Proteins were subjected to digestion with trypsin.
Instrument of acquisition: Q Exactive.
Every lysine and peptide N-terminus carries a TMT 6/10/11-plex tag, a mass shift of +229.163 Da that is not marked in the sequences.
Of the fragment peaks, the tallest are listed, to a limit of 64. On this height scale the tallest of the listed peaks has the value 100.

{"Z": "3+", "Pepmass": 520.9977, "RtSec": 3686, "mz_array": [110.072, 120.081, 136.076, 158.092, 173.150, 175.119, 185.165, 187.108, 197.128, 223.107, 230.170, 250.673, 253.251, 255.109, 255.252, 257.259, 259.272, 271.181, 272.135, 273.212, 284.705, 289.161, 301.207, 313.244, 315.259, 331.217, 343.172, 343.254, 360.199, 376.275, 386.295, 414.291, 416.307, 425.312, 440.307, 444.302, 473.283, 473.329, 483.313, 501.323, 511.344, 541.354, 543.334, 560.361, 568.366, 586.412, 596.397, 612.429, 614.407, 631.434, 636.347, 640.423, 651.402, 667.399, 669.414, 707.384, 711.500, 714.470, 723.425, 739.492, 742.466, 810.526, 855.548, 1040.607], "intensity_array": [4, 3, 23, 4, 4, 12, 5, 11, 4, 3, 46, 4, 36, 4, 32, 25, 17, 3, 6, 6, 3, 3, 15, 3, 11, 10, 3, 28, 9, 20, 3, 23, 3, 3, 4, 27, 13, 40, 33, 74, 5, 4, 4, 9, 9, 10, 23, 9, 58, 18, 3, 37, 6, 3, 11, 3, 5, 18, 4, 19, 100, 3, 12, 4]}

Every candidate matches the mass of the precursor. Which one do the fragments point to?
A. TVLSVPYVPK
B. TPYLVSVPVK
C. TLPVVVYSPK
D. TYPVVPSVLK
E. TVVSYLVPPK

Choice C (TLPVVVYSPK). Matched ions (b and y): 3 for A, 2 for B, 9 for C, 2 for D and 3 for E.

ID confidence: 0.99
Explained peaks: y1 at 376.28, y2 at 473.33, y3 at 560.36, y4 at 723.43, b1 at 331.22, b2 at 444.30, b3 at 541.35, b4 at 640.42, b5 at 739.49, y3-NH3 at 543.33, a2 at 416.31, a4 at 612.43, a5 at 711.50, imm Y at 136.08, tag ion at 230.17